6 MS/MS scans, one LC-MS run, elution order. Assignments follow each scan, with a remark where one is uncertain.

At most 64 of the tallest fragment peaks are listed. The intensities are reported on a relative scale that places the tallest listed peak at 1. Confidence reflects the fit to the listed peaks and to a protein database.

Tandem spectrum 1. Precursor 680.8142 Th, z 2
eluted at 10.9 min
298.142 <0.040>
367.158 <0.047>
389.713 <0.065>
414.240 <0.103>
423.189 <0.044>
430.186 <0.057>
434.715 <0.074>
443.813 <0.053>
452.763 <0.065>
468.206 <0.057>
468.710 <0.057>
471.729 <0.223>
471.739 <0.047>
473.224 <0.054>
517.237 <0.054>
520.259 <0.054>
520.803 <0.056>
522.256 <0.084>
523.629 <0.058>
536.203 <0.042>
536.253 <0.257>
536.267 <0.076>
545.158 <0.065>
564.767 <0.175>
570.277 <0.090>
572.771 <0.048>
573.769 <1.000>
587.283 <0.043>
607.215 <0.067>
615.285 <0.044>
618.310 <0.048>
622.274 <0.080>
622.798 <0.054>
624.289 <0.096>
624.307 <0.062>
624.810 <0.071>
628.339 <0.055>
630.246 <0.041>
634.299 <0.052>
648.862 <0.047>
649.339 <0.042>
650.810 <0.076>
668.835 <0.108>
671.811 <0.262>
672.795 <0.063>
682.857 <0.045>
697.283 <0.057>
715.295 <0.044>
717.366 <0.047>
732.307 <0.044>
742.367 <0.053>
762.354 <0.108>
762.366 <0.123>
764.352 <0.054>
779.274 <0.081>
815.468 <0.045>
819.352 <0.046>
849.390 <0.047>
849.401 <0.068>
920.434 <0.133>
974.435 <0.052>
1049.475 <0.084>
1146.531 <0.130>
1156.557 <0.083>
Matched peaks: 573.77 y12++, 671.81 precursor-H2O++, 564.77 y12-H2O++, 920.43 y10, 1146.53 y12, 762.37 y8, 414.24 y4-H2O, 624.29 y13++, 1049.48 y11, 1156.56 b12, 634.30 b13-H2O++, 618.31 y6, 849.39 y9, 423.19 b4-H2O, 615.29 y13-H2O++, 298.14 internal PEA
Candidates: {"[Acetyl]-ATPEASGSGEKVEG": 0.99}
Theoretical neutral mass: 1359.6154 Da | Precursor error: -1.1 ppm | Cleavages seen: 8 of 13 | Species: Mus musculus

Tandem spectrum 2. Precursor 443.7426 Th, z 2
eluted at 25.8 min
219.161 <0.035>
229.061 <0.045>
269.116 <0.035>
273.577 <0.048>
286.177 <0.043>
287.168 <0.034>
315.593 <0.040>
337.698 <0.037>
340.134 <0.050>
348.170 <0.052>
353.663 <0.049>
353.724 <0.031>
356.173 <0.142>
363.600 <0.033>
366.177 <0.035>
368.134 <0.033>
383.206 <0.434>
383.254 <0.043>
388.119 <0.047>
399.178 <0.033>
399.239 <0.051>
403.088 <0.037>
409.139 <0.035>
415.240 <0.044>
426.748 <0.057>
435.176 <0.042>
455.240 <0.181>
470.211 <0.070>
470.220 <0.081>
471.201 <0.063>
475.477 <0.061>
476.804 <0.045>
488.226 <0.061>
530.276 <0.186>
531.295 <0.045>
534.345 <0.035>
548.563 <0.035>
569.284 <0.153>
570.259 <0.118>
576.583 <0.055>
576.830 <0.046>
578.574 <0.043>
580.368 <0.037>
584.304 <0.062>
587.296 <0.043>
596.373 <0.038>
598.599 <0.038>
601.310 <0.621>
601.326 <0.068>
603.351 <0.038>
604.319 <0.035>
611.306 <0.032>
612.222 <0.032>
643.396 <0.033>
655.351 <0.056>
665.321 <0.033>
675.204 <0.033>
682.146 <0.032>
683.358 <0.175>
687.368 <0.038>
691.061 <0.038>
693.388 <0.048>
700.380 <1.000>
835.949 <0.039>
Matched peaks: 700.38 y6, 601.31 y5, 383.21 y3, 530.28 y4, 455.24 internal VAFH, 683.36 y6-NH3, 356.17 internal AFH, 470.22 internal AFHN, 286.18 b3, 366.18 y3-NH3, 399.18 internal FHN
Candidates: {"SVVAFHNL": 0.90}
Theoretical neutral mass: 885.4709 Da | Precursor error: -0.2 ppm | Cleavages seen: 4 of 7 | Species: Mus musculus

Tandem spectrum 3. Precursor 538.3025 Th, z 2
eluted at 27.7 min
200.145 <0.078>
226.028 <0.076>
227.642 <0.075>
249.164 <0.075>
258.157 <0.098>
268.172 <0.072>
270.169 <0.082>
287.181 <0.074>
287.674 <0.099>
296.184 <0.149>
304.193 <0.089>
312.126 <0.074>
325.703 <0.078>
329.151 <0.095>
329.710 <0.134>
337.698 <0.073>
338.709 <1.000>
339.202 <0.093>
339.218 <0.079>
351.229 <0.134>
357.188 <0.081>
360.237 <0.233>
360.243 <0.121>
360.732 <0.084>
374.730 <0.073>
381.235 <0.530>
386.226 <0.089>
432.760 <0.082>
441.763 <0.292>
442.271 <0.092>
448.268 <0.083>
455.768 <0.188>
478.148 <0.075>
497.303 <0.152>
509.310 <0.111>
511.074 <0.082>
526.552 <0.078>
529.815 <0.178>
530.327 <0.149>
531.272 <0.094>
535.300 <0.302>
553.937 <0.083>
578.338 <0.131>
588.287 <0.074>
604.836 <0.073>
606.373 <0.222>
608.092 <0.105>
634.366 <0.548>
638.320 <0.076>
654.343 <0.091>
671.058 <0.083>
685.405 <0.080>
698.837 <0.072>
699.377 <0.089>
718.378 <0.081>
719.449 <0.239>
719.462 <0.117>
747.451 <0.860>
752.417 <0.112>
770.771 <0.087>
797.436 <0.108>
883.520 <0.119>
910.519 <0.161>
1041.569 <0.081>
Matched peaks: 747.45 b6, 634.37 b5, 535.30 b4, 606.37 a5, 455.77 b7++, 910.52 b7, 719.46 a6, 329.15 y2, 448.27 b3
Candidates: {"RKYSVLYF": 0.80}

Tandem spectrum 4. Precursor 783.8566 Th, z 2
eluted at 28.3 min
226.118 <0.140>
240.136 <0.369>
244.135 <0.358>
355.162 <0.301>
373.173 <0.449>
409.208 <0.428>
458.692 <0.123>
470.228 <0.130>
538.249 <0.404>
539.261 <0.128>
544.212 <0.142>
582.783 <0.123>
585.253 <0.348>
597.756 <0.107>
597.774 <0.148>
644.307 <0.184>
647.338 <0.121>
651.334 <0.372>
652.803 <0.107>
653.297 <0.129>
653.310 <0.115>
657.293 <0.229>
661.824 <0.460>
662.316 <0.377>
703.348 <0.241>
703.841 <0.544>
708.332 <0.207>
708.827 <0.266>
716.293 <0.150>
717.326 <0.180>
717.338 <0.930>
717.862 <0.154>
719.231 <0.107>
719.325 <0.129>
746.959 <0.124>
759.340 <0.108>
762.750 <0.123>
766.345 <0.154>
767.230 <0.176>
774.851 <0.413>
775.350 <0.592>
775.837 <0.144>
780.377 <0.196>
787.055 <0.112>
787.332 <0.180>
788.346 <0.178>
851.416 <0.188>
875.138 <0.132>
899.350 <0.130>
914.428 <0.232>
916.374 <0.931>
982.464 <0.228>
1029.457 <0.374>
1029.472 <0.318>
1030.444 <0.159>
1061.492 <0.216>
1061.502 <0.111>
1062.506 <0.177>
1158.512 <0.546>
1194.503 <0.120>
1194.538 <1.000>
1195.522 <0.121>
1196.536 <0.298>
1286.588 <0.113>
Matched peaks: -
Candidates: unassigned

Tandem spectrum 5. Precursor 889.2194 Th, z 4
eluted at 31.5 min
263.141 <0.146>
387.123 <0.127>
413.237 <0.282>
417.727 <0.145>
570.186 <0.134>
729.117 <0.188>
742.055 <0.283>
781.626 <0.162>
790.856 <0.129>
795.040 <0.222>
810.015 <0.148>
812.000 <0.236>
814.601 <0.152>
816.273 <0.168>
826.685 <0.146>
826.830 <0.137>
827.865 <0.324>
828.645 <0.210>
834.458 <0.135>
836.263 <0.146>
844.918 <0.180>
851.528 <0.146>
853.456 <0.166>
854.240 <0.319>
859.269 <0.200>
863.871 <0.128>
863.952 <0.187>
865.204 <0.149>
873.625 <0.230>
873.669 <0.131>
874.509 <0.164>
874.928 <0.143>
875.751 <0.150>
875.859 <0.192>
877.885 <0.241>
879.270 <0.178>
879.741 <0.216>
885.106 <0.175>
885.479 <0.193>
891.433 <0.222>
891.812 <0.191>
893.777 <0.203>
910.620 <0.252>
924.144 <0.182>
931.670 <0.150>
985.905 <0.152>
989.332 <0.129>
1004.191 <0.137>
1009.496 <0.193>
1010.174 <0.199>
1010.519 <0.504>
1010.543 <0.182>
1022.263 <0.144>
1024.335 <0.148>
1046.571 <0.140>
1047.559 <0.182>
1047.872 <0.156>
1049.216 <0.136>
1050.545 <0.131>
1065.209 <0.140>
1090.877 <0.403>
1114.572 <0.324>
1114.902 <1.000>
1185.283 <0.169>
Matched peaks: -
Candidates: unassigned

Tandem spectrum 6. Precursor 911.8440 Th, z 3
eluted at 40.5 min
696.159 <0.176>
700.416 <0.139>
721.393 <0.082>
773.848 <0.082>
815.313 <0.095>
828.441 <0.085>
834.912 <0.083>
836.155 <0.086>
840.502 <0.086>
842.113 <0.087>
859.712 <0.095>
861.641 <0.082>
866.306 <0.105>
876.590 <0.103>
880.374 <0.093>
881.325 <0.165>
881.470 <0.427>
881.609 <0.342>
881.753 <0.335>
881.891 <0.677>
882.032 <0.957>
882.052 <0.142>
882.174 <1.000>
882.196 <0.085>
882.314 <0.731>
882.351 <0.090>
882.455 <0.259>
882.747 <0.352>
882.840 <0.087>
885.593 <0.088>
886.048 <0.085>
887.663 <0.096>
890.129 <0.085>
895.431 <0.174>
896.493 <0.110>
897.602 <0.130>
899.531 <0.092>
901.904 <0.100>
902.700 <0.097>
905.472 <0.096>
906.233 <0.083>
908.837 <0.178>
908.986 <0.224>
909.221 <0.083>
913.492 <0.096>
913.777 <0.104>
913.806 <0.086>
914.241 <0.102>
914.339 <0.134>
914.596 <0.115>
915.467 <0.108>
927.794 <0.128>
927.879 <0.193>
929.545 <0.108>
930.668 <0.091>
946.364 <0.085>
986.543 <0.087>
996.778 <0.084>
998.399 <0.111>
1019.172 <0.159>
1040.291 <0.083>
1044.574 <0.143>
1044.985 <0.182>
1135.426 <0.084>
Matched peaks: -
Candidates: none found

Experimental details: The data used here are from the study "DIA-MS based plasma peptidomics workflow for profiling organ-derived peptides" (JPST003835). Taxonomy: Mus musculus. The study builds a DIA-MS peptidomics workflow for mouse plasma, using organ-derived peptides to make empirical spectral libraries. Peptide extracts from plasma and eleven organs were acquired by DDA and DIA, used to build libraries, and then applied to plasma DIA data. Which protease was used? None; the peptides were measured undigested. The instrument was timsTOF HT.